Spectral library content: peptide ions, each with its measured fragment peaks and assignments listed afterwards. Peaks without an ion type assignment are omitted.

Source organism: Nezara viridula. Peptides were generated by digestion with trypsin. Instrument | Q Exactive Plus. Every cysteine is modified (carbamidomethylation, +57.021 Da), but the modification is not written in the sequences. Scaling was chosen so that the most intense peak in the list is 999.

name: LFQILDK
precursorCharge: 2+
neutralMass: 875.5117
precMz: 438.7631
MZ,rel_int,label
763.436,127,y6+
616.365,188,y5+
599.340,156,y5-NH3+
598.354,59,b5-NH3+
488.309,118,y4+
389.216,76,b3+
375.222,155,y3+
276.134,61,FQ internal
262.139,142,y2+
261.159,99,b2+
244.127,22,y2-H2O+
242.150,40,QI internal
233.164,429,a2+
214.154,43,QI-CO internal
147.112,187,y1+
130.086,58,y1-NH3+
129.102,121,y1-H2O+
120.081,407,F immonium
101.071,97,Q immonium
88.040,21,D immonium
86.097,999,L/I immonium
84.081,95,K-NH3 immonium
84.045,90,Q-NH3 immonium
$$$$
Certainty: near certain

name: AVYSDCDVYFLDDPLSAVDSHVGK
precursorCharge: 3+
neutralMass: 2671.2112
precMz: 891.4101
MZ,rel_int,label
1763.874,257,y16+ M+1
1762.865,207,y16+
1600.796,248,y15+ M+1
1599.792,223,y15+
1452.734,412,y14+
1339.655,576,y13+
1224.626,400,y12+
1109.594,999,y11+
1073.423,98,b9+
1012.552,193,y10+
910.358,110,b8+
899.453,865,y9+
881.931,94,y16++
812.427,448,y8+
800.404,96,y15++
741.388,355,y7+
642.315,342,y6+
555.300,492,y11++
527.292,278,y5+
491.211,215,FLDD internal
478.122,282,SDCD internal
391.089,221,DCD internal
375.133,101,CDV internal
334.177,119,b3+
311.138,85,YF internal
283.142,96,YF-CO internal
276.064,104,DC internal
204.133,236,y2+
$$$$
Certainty: near certain

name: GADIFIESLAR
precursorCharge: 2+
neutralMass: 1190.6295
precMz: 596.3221
MZ,rel_int,label
1063.573,43,y9+
948.544,68,y8+
835.467,999,y7+
688.398,534,y6+
575.314,381,y5+
557.301,41,y5-H2O+
504.244,85,b5+
476.252,76,a5+
446.271,152,y4+
359.240,24,y3+
357.176,130,b4+
329.182,239,a4+
261.159,72,IF internal
246.156,62,y2+
244.092,608,b3+
233.165,82,IF-CO internal
229.117,113,DI internal
201.123,328,SL internal
175.119,110,y1+
129.066,167,b2+
120.081,128,F immonium
101.071,106,a2+
86.097,559,L/I immonium
$$$$
Certainty: near certain